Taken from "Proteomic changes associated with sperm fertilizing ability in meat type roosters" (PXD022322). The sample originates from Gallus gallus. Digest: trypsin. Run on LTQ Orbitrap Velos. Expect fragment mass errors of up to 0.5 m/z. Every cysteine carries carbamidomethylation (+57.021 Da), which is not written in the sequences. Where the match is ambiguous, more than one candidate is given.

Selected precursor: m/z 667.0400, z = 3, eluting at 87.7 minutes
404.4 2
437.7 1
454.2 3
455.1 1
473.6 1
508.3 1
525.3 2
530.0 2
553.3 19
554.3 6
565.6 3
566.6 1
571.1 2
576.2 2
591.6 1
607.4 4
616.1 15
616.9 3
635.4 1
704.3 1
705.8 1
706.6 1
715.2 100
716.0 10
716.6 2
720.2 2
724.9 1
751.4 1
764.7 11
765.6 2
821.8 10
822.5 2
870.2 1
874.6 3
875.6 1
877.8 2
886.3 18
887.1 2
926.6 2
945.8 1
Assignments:
454.2  b4-18
455.1  b4-18 isotope
530.0  y11^2+
553.3  b5-18
565.6  y12^2+
576.2  y6
616.1  y13^2+
715.2  y15^2+
764.7  y16^2+
821.8  y17^2+
874.6  y9
875.6  y9 isotope
886.3  y18^2+
Best match: EVENVVVTALAGLKGDLSGK (99%)
Modified residues: none
Theoretical neutral mass: 1998.0997 Da
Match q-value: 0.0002
Stretches of unproven order: E1-V2, L10-A11, G12-K14, G15-K20